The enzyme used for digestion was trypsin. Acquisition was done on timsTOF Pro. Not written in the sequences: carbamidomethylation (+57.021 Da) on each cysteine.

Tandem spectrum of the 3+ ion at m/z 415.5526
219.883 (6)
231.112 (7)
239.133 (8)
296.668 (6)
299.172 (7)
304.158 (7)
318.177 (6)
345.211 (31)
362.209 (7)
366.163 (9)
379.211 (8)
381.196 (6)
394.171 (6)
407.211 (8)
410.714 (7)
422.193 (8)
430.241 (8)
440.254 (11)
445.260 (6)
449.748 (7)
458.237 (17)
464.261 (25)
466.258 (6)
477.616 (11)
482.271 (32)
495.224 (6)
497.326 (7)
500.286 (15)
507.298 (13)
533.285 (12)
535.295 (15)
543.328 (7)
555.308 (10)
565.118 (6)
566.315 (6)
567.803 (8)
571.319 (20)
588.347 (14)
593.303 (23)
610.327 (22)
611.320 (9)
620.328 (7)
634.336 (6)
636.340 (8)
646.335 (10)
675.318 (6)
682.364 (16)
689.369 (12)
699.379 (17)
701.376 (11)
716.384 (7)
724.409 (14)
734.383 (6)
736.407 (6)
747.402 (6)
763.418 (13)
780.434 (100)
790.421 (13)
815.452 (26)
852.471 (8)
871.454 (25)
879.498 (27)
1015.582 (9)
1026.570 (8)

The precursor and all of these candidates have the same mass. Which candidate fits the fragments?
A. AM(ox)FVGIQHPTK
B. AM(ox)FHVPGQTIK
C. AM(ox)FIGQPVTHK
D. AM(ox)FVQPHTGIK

Choice A, AM(ox)FVGIQHPTK.

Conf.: very high, 99%
Assigned peaks:
780.434,y7
482.271,y4
345.211,y3
879.498,y8
464.261,y4-H2O
593.303,y5-NH3
610.327,y5
571.319,b6-CH4SO
699.379,b7-CH4SO
458.237,b5-CH4SO
440.254,y8^2
1026.570,y9
362.209,y6^2
299.172,internal GIQ